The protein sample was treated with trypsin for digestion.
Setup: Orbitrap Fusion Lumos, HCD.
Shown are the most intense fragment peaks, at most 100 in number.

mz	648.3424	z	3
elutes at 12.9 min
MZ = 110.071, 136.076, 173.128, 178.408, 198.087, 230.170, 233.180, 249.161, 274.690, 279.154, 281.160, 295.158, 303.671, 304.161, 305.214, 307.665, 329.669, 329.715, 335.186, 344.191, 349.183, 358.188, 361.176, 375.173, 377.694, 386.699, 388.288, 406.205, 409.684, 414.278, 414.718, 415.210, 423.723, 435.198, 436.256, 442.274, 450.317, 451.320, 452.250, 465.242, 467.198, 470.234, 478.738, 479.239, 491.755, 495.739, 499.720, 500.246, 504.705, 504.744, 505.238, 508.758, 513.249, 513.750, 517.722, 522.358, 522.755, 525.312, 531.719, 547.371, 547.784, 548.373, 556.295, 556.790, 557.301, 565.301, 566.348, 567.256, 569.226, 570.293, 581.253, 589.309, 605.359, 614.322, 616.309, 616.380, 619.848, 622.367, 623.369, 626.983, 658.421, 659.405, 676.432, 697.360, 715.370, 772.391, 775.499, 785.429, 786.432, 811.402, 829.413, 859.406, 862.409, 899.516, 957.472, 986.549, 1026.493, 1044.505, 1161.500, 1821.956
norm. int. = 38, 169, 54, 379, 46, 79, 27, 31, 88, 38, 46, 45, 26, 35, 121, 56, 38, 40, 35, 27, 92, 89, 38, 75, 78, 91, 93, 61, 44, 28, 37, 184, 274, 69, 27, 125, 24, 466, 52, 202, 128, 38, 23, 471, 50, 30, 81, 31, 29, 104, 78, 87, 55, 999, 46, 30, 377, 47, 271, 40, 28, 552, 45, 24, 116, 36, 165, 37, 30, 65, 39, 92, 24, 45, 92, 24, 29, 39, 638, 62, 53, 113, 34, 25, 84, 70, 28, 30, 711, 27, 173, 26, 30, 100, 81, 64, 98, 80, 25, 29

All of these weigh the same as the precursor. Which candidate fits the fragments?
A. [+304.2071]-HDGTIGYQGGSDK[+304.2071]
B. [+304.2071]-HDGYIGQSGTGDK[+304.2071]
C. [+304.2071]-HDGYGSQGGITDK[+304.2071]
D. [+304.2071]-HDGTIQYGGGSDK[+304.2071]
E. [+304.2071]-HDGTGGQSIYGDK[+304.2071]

The peptide is [+304.2071]-HDGTGGQSIYGDK[+304.2071] (E). A count of matched b and y ions gives 9 for A, 8 for B, 7 for C, 9 for D and 21 for E.

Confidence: very high
Peak annotations:
ion	m/z
y1+	451.320
y2+	566.348
y3+	623.369
y4+	786.432
y5+	899.516
y6+	986.549
b1+	442.274
b2+	557.301
b2++	279.154
b3+	614.322
b3++	307.665
b4+	715.370
b4++	358.188
b5+	772.391
b5++	386.699
b6+	829.413
b6++	415.210
b7+	957.472
b7++	479.239
b8+	1044.505
b8++	522.755
y3-H2O+	605.359
y3-NH3++	303.671
b4-H2O+	697.360
b4-H2O++	349.183
b5-H2O++	377.694
b6-H2O+	811.402
b6-H2O++	406.205
b7-H2O++	470.234
b8-H2O+	1026.493
b8-H2O++	513.750
b9-H2O++	570.293
a1+	414.278
imm H	110.071
imm Y	136.076
intact tag	305.214